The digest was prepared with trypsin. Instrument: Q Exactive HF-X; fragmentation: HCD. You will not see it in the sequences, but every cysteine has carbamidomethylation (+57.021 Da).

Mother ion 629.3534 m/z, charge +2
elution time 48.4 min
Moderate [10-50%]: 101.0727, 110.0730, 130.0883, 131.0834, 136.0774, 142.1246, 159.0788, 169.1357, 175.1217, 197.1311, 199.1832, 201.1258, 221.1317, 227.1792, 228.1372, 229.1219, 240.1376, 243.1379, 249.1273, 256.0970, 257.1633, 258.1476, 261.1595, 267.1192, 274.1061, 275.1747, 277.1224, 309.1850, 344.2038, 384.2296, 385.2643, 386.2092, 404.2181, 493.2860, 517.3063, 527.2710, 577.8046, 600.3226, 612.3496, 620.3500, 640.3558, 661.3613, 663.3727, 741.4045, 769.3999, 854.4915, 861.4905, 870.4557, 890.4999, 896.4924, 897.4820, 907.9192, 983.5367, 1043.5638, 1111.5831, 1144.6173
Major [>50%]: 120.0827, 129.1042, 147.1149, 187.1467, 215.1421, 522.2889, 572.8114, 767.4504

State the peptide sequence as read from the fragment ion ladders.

The precursor at m/z 629.3534 with charge 2+ has a neutral mass of 1256.692 Da.

For the y series, read from the C-terminus and start from water plus a proton (19.018):
y1 147.1149: +128.0971 = K
y2 275.1747: +128.0598 = Q
y3 404.2181: +129.0434 = E
y4 517.3063: +113.0882 = L/I
y6 767.4504: +250.1441 = maybe H + L/I; order not shown
y7 896.4924: +129.0420 = E
y8 1043.5638: +147.0714 = F
y9 1144.6173: +101.0535 = T
Difference between MH+ and the last y ion: 113.08 = L/I

b-ion ladder, read starting at the N-terminus, from a single proton (1.007):
b2 215.1421: +214.1348 = maybe L/I + T; order not shown
b? 741.4045: +526.2624 = an unread stretch
b? 854.4915: +113.0870 = L/I
b? 983.5367: +129.0452 = E
b? 1111.5831: +128.0464 = Q
Step from the final b ion to the whole peptide (MH+ - H2O): 128.11 = K

What the steps support is LTFE[gap 250.1441]LEQK; they leave the rest open. Any L could be I.

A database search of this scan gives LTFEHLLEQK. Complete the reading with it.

The gap of 250.1441 is HL, calculated 250.143.
The whole peptide comes to 1256.676 Da, against 1256.692 measured.

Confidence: almost certain
Fragment ions: 101.0727 (immonium Q); 110.0730 (immonium H); 120.0827 (immonium F); 129.1042 (y1-H2O); 130.0883 (y1-NH3); 147.1149 (y1); 187.1467 (a2); 197.1311 (b2-H2O); 199.1832 (int LL-CO); 215.1421 (b2); 221.1317 (int TF-CO); 227.1792 (int LL); 243.1379 (int LE); 249.1273 (int TF); 257.1633 (y2-H2O); 258.1476 (y2-NH3); 275.1747 (y2); 277.1224 (int FE); 344.2038 (b3-H2O); 384.2296 (y6++); 386.2092 (y3-H2O); 404.2181 (y3); 493.2860 (int EHLL); 517.3063 (y4); 522.2889 (y8++); 527.2710 (int FEHL); 572.8114 (y9++); 620.3500 (prec-H2O++); 741.4045 (b6); 767.4504 (y6); 854.4915 (b7); 896.4924 (y7); 983.5367 (b8); 1043.5638 (y8); 1111.5831 (b9); 1144.6173 (y9)